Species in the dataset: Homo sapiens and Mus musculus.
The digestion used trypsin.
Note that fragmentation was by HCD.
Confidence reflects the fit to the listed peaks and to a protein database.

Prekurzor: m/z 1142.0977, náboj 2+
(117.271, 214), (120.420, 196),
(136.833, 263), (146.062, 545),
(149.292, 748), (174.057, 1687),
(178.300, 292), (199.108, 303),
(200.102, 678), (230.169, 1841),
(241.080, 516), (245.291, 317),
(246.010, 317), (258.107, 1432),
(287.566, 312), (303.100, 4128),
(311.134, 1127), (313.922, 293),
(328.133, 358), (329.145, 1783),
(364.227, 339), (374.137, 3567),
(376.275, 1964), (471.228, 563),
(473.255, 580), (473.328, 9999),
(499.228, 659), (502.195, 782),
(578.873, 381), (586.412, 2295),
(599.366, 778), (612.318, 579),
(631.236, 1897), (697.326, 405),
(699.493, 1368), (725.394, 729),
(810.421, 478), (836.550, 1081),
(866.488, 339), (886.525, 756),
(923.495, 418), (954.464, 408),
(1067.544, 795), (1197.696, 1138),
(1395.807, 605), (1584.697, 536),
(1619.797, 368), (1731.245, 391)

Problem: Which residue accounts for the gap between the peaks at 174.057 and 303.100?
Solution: The interval measures 129.043 and matches glutamate (E), residue mass 129.043.

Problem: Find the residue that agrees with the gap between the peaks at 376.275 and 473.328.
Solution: The interval measures 97.053 and matches proline (P), residue mass 97.053.

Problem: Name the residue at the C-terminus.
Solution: Lysine, symbol K.

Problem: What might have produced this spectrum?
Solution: {"(+42.01)-MEAQELGSPTPTYHLLPK(+229.16)": "high, 99%"}

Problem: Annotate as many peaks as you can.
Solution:
376.275,y1
473.328,y2
586.412,y3
699.493,y4
836.550,y5
1395.807,y10
174.057,b1
303.100,b2
374.137,b3
502.195,b4
631.236,b5
1584.697,b14
954.464,b17(2+)
146.062,a1
199.108,int. PT
200.102,int. AQ
258.107,int. QE
311.134,int. EAQ-H2O
329.145,int. EAQ
499.228,int. PTYH
697.326,int. PTPTYH
725.394,int. PTYHLL
230.169,tag ion

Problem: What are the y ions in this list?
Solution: y1, y2, y3, y4, y5 and y10.

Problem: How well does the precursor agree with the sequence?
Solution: Computed m/z 1142.0983, giving -0.5 ppm error.

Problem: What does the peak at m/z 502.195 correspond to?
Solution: m/z 502.195 is identified as b4, representing the first 4 residues (MEAQ), charge 1+.